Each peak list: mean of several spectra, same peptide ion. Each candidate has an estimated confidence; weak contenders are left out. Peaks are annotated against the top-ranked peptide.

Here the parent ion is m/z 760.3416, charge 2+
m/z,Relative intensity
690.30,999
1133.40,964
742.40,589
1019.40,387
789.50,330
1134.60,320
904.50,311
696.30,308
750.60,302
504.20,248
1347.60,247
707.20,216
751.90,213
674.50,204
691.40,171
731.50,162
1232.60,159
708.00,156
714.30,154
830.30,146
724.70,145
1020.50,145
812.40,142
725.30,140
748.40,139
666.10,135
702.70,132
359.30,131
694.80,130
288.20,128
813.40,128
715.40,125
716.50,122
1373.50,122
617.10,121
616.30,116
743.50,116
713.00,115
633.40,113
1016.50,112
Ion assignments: y4 at 504.20, y5 at 633.40, y6 at 690.30, y7 at 789.50, y8 at 904.50, y9 at 1019.40, y10 at 1133.40, y11 at 1232.60, y11++ at 617.10, y12 at 1347.60, y12++ at 674.50, b3 at 288.20, b6 at 616.30, b7 at 731.50, b8 at 830.30, b10 at 1016.50, b13 at 1373.50, b7-NH3 at 714.30, b8-H2O at 812.40, a4 at 359.30, y6 isotope at 691.40, y9 isotope at 1020.50, y10 isotope at 1134.60
Call: TADVNDDVGEEEVK (confident, 99%)
Chemical formula: C61H98N16O29
Matched intensity: 65%
Protein: General transcriptional corepressor ssn6 (ssn6, O60184)
Residues: 955-968
Residues the ladder does not order: T1-A2, E11-V13

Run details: The biological source of the sample is Schizosaccharomyces pombe. Ion dissociation was performed by CID. Fragments were measured at unit resolution, so match them within 0.5 m/z.